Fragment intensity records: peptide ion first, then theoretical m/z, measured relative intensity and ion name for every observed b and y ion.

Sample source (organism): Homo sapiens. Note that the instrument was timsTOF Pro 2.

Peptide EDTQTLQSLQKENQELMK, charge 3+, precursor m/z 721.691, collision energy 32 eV
245.08	33	b2
346.12	35	b3
391.24	15	y3
474.18	26	b4
510.26	72	y8++
574.29	44	y9++
575.23	40	b5
630.83	48	y10++
648.34	26	y5
674.35	62	y11++
688.31	19	b6
738.38	54	y12++
762.38	26	y6
794.92	65	y13++
816.37	13	b7
845.45	100	y14++
891.42	21	y7
903.41	14	b8
909.47	67	y15++
960.00	30	y16++
1017.51	38	y17++
1019.52	44	y8
1147.58	6	y9
1272.64	6	b11

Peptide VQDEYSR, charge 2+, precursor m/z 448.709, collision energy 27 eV
228.13	18	b2
262.15	17	y2
343.16	18	b3
425.21	21	y3
554.26	38	y4
669.28	100	y5
797.34	20	y6

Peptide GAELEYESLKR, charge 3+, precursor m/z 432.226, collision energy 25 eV
303.21	24	y2
503.33	59	y4
519.28	68	y8++
583.81	83	y9++
632.37	24	y5
795.44	100	y6
924.48	39	y7

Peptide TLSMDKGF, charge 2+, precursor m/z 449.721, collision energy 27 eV
215.14	7	b2
223.11	6	y2
351.20	13	y3
466.23	13	y4
548.24	5	b5
597.27	29	y5
676.33	2	b6
684.30	100	y6
733.35	4	b7
797.39	10	y7

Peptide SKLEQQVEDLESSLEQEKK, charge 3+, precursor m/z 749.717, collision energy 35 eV
216.13	39	b2
275.21	44	y2
329.22	35	b3
404.25	64	y3
431.24	45	y7++
458.26	42	b4
474.75	71	y8++
529.26	49	b9++
532.31	36	y4
539.27	51	y9++
585.80	54	b10++
586.32	52	b5
595.82	45	y10++
650.33	51	b11++
653.33	36	y11++
661.35	50	y5
693.84	45	b12++
714.38	61	b6
717.85	58	y12++
767.39	27	y13++
774.44	61	y6
813.45	80	b7
831.42	30	y14++
861.47	57	y7
895.44	45	y15++
942.49	17	b8
948.50	72	y8
959.97	60	y16++
1016.51	100	y17++
1051.02	51	b18++
1057.52	49	b9
1077.54	45	y9
1080.56	33	y18++
1170.60	52	b10
1190.63	17	y10
1305.65	8	y11
1434.70	35	y12

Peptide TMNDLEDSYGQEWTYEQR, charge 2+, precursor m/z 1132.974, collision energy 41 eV
233.10	43	b2
303.18	32	y2
347.14	42	b3
432.22	61	y3
462.17	100	b4
575.25	47	b5
595.28	64	y4
696.33	23	y5
704.29	64	b6
819.32	39	b7
882.41	65	y6
906.35	51	b8
1011.45	42	y7
1069.41	42	b9
1126.44	47	b10
1139.51	9	y8
1196.53	41	y9
1359.60	60	y10
1383.54	20	b12
1446.63	9	y11
1569.62	41	b13
1670.66	9	b14

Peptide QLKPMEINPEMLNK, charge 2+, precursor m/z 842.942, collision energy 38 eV
242.15	68	b2
370.24	36	b3
505.28	43	y4
727.38	53	b6
731.38	39	y6
840.46	45	b7
845.42	100	y7
954.51	7	b8
958.50	38	y8
1087.55	32	y9
1311.64	22	b11
1315.64	48	y11

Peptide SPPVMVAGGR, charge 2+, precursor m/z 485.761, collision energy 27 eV
282.14	8	b3
289.16	4	y3
360.20	18	y4
381.21	7	b4
459.27	7	y5
512.25	4	b5
590.31	35	y6
611.32	6	b6
682.36	4	b7
689.38	28	y7
739.38	3	b8
786.43	100	y8
883.48	6	y9